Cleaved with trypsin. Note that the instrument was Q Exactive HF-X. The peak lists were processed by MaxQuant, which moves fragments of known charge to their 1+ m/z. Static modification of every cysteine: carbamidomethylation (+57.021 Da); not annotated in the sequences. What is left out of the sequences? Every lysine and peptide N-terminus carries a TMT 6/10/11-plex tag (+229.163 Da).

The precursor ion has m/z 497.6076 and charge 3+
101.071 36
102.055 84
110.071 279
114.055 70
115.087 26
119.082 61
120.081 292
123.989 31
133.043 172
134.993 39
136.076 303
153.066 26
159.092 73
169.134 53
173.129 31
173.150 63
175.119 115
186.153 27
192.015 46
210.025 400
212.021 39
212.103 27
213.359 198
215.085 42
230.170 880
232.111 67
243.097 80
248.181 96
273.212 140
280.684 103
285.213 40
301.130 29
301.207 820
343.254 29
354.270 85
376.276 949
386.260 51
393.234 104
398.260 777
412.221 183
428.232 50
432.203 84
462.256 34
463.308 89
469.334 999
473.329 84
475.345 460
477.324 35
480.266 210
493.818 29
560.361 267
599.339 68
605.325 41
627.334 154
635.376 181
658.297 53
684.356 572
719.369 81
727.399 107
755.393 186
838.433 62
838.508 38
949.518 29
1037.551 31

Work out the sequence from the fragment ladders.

A precursor at m/z 497.6076 with charge 3+ means a neutral mass of 1489.801 Da.

In the y series, reading runs from the C-terminus and begins at water plus a proton (19.018):
y1 376.276: +357.258 = K(+229.16)
y2 475.345: +99.069 = V
y3 635.376: +160.031 = C(+57.02)
MH+ exceeds the last y ion by 855.43, corresponding to an unassigned stretch

b series | from N-terminus | start H+ (1.007):
b1 393.234: +392.227 = Y with the terminal +229.16
b2 480.266: +87.032 = S
b3 627.334: +147.068 = F
b4 684.356: +57.022 = G
b5 755.393: +71.037 = A

b 755.393 plus y 635.376 differs from the neutral mass plus two protons by 101.05 = T

The matching peptide is YSFGATCVK; 1489.800 Da is its calculated mass.

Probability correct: 99%
Ion assignments:
immonium F 120.081
immonium C(cam) 133.043
immonium Y 136.076
cleaved tag 230.170
y1 376.276
b1 393.234
b2-H2O 462.256
y2 475.345
b2 480.266
a3 599.339
b3 627.334
y3 635.376
b4 684.356
a5 727.399
b5 755.393
b6-H2O 838.433